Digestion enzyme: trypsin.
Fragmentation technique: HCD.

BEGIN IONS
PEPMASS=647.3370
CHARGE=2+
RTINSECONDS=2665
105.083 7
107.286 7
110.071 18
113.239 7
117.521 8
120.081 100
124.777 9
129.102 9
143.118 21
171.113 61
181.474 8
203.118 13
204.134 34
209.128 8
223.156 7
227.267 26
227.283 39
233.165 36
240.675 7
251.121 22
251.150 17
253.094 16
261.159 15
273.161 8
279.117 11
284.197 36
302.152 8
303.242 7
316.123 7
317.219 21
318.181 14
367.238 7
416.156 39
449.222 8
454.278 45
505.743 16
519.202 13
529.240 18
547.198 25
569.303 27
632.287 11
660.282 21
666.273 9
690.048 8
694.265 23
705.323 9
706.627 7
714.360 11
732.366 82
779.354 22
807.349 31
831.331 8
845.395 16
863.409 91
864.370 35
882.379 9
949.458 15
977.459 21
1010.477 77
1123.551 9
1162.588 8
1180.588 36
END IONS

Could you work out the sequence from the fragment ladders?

The 2+ precursor at m/z 647.3370 corresponds to a neutral mass of 1292.659 Da.

y ladder from the C-terminus, baseline water + proton = 19.018:
y2 204.134: +185.116 = possibly G + K (order not shown)
y3 317.219: +113.085 = L/I
y4 454.278: +137.059 = H
y5 569.303: +115.025 = D
y6 732.366: +163.063 = Y
y7 863.409: +131.043 = M
y8 1010.477: +147.068 = F
y9 1123.551: +113.074 = L/I
y10 1180.588: +57.037 = G
Last y -> MH+ (whole peptide): 113.08 = L/I

Reading the b ions from the N-terminus, with a proton (1.007) as the start:
b2 171.113: +170.106 = possibly A + V, or G + L/I (order not shown)
b3 284.197: +113.084 = L/I
b(n) 977.459: +693.262 = a gap, left open
Step from the final b ion to the whole peptide (MH+ - H2O): 298.20 = a gap, left open

Combined: LGLFMYDHL<185.116>. These steps give only the mass of each gap. L stands for leucine or isoleucine, which have the same mass.

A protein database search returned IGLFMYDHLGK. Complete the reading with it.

The gap of 185.116 is GK, calculated 185.116.
Peptide mass: 1292.659 Da (calculated).

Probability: 0.99
Interpreted peaks: y(2)+ = 204.134 | y(3)+ = 317.219 | y(4)+ = 454.278 | y(5)+ = 569.303 | y(6)+ = 732.366 | y(7)+ = 863.409 | y(8)+ = 1010.477 | y(8)++ = 505.743 | y(9)+ = 1123.551 | y(10)+ = 1180.588 | b(2)+ = 171.113 | b(3)+ = 284.197 | b(8)+ = 977.459 | y(1)-H2O+ = 129.102 | y(6)-H2O+ = 714.360 | y(7)-H2O+ = 845.395 | a(2)+ = 143.118 | a(8)+ = 949.458 | internal HL-CO = 223.156 | internal LF-CO = 233.165 | internal FM-CO = 251.121 | internal HL = 251.150 | internal DH = 253.094 | internal LF = 261.159 | internal FM = 279.117 | internal GLF = 318.181 | internal YDH = 416.156 | internal GLFM = 449.222 | internal YDHL = 529.240 | internal MYDH = 547.198 | imm(H) = 110.071 | imm(F) = 120.081